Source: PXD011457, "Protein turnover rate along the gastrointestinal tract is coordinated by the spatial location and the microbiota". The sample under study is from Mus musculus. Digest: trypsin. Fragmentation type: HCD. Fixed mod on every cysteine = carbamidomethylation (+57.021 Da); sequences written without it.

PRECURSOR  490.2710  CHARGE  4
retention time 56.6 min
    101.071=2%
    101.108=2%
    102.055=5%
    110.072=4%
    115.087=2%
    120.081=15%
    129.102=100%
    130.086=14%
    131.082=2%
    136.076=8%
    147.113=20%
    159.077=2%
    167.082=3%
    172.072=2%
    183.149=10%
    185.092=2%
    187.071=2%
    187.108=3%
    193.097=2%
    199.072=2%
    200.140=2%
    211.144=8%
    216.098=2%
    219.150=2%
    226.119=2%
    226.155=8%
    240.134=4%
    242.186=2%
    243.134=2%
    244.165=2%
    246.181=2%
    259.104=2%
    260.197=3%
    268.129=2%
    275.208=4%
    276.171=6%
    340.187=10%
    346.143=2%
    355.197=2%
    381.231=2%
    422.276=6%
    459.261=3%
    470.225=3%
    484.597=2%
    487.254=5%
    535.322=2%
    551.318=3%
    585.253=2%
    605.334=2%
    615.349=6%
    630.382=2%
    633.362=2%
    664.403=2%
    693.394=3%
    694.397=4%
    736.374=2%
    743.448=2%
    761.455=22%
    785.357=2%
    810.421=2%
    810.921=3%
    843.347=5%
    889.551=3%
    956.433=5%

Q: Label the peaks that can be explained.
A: imm(K) 101.108; imm(E) 102.055; imm(F) 120.081; y1-18 129.102; y1-17 130.086; y1 147.113; a2 183.149; b2 211.144; int(SGN) 259.104; y2 275.208; int(PLE) 340.187; int(PKE) 355.197; y6^2 381.231; y3 422.276; y12^3 459.261; int(PKED) 470.225; int(PLEF) 487.254; y4 551.318; int(PKEDD) 585.253; int(PLEFK) 615.349; y5 664.403; y6-18 743.448; y6 761.455; y14^2 810.421; y14^2 M+1 810.921; y7 889.551; b9 956.433

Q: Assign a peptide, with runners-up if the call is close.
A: LPKEDDSGNLKPLEFKK
Probability: 99%